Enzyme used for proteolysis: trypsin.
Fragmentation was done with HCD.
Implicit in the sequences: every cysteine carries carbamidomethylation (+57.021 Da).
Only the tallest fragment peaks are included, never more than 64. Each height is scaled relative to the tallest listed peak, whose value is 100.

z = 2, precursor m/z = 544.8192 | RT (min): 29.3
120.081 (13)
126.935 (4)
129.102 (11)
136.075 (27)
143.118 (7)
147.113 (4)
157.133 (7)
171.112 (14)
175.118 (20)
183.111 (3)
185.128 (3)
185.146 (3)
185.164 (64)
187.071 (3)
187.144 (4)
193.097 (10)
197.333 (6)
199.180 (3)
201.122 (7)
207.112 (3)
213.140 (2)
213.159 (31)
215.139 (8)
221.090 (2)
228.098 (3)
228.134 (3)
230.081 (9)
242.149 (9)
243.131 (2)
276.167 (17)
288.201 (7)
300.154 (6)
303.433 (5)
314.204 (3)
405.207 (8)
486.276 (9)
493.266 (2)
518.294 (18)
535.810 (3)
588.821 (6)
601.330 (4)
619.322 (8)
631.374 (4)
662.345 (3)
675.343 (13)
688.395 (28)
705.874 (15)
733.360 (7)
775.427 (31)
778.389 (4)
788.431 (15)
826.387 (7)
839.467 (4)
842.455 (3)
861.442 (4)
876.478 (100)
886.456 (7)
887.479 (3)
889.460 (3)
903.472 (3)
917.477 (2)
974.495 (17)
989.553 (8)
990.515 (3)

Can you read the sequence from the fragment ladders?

A precursor at m/z 544.8192 with charge 2+ means a neutral mass of 1087.624 Da.

Take water plus a proton (19.018) as the start and read the y series from the C-terminus:
y1 175.118: +156.100 = R
y2 276.167: +101.049 = T
y3 405.207: +129.040 = E
y4 518.294: +113.087 = L/I
y5 631.374: +113.080 = L/I
y6 688.395: +57.021 = G
y7 775.427: +87.032 = S
y8 876.478: +101.051 = T
y9 989.553: +113.075 = L/I
Taking the last y ion from MH+ leaves 99.08 = V

b ions read from the N-terminal end; the starting point is a proton (1.007):
b2 213.159: +212.152 = maybe L/I + V; order not shown
b3 314.204: +101.045 = T

Matched peptide: VLTSGIIETR. Calculated mass: 1087.624 Da. The masses do not tell L from I, so that choice is not read from the ladders.

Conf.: 99%
Fragment annotation: {"175.118": "y1", "276.167": "y2", "405.207": "y3", "518.294": "y4", "631.374": "y5", "688.395": "y6", "775.427": "y7", "876.478": "y8", "989.553": "y9", "213.159": "b2", "314.204": "b3", "486.276": "y9-18^2+", "185.164": "a2", "535.810": "p-18^2+", "143.118": "internal-GI-28", "171.112": "internal-GI", "187.144": "internal-LT-28", "215.139": "internal-LT", "243.131": "internal-IE"}